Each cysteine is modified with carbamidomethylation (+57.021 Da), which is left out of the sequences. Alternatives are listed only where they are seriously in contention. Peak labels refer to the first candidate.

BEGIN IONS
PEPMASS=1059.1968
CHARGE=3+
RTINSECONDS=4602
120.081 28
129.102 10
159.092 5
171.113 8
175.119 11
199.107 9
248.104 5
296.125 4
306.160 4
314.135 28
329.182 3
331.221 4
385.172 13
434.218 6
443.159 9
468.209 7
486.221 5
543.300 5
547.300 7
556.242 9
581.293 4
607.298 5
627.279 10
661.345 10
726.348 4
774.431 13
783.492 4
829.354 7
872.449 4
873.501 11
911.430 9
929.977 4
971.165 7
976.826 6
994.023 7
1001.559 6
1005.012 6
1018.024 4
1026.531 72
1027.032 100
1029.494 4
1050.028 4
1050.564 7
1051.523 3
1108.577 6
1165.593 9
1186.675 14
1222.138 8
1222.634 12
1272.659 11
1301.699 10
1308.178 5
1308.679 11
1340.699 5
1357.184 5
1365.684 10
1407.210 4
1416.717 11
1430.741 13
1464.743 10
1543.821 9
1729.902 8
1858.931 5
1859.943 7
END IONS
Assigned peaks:
175.119  y1 +R
306.160  y2 +M
434.218  y3 +Q
547.300  y4 +I
661.345  y5 +N
774.431  y6 +L
873.501  y7 +V
1001.559  y8 +Q
1186.675  y10 +KG
1301.699  y11 +D
1430.741  y12 +E
1543.821  y13 +L
1729.902  y14 +W
1858.931  y15 +E
929.977  y15++
994.023  y16++ +K
1050.564  y17++ +I
1165.593  y19++ +DD
1222.138  y20++ +L
1272.659  y21++ +T
1308.178  y22++ +A
1365.684  y23++ +D
1464.743  y25++ +PT
976.826  y25+++
248.104  b2 +(carb)-GF
1357.184  y23-NH3++
1407.210  y24-H2O++
296.125  int(PTD-H2O)
314.135  int(PTD)
385.172  int(PTDA)
486.221  int(PTDAT)
120.081  imm. F
159.092  imm. W
1222.634  y20++ iso1
1308.679  y22++ iso1
1859.943  y15 iso1
Sequence: (carb)-GFPTDATLDDIKEWLEDKGQVLNIQMR, 0.99
PTMs: carbamylation on the N-terminus; Monoisotopic mass: 3174.5656 Da; Precursor error: +0.9 ppm; Matched intensity: 50%; Protein match: Lupus La protein (SSB, P05455); Organism: Homo sapiens

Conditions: The sample analysed here came from Homo sapiens. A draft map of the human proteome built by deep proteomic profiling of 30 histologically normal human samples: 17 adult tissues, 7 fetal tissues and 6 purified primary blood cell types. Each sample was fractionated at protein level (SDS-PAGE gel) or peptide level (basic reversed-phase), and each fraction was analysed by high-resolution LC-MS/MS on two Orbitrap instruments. Experimental condition: clinical group: histologically normal; time: fetal; material: testis; extract: basic reversed-phase peptide fractionation; method: basic reversed-phase fractionation, LTQ Orbitrap Elite; fraction: 01. Proteins were cut into peptides with trypsin. Fragmentation by HCD.